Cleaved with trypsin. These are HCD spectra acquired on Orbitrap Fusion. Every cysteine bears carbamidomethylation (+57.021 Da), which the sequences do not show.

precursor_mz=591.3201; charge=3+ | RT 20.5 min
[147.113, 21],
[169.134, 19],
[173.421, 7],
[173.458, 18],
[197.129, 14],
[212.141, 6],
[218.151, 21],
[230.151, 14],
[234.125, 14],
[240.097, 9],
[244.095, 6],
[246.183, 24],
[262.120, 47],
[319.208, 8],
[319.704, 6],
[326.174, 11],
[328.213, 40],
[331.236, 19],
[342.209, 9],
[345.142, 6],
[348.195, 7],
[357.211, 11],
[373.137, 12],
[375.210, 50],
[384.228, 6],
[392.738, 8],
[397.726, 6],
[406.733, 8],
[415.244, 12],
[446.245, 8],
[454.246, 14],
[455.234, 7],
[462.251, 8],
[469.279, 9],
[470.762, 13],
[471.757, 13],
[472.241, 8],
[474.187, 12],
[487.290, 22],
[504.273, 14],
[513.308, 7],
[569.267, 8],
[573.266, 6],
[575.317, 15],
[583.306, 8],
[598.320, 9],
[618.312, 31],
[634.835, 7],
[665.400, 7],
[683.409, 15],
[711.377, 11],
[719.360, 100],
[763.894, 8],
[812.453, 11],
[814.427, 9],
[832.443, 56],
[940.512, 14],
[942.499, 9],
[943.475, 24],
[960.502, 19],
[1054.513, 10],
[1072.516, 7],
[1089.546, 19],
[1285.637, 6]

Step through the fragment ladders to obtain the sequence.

The precursor has m/z 591.3201 and charge 3+, which gives a neutral mass of 1770.938 Da.

Starting from water plus a proton (19.018), the y series reads from the C-terminus:
y1 147.113: +128.095 = K
y2 246.183: +99.070 = V
y4 504.273: +258.090 = perhaps E + E
y5 618.312: +114.039 = N
y6 719.360: +101.048 = T
y7 832.443: +113.083 = L/I
y8 960.502: +128.059 = Q
y9 1089.546: +129.044 = E
Last y ion to MH+: 682.40 = a gap, not read here

b series from the N-terminal end, starting value H+ (1.007):
b2 230.151: +229.144 = possibly K + T
b4 487.290: +257.139 = possibly E + K, or R + T
b6 683.409: +196.119 = possibly P + V
b7 812.453: +129.044 = E
b8 940.512: +128.059 = Q

Sequence with mass gaps: [229.144 Da][257.139 Da][196.119 Da]EQLTN[258.090 Da]VK. Any L could be I.

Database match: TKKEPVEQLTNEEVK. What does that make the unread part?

229.144 = TK (calculated 229.143)
257.139 = KE (calculated 257.138)
196.119 = PV (calculated 196.121)
258.090 = EE (calculated 258.085)
Whole peptide: calculated 1770.936 Da, measured 1770.938.

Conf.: 99%
Fragment ions: 147.113: y1 | 169.134: internal-PV-CO | 197.129: internal-PV | 212.141: b2-H2O | 230.151: b2 | 244.095: internal-NE | 246.183: y2 | 326.174: internal-EPV | 342.209: b6(2+) | 345.142: internal-TNE | 357.211: y3-H2O | 373.137: internal-NEE | 397.726: b7-H2O(2+) | 406.733: b7(2+) | 462.251: b8-NH3(2+) | 469.279: b4-H2O | 470.762: b8(2+) | 472.241: y8-NH3(2+) | 474.187: internal-TNEE | 487.290: b4 | 504.273: y4 | 618.312: y5 | 665.400: b6-H2O | 683.409: b6 | 719.360: y6 | 763.894: b13(2+) | 812.453: b7 | 814.427: y7-H2O | 832.443: y7 | 940.512: b8 | 942.499: y8-H2O | 943.475: y8-NH3 | 960.502: y8 | 1072.516: y9-NH3 | 1089.546: y9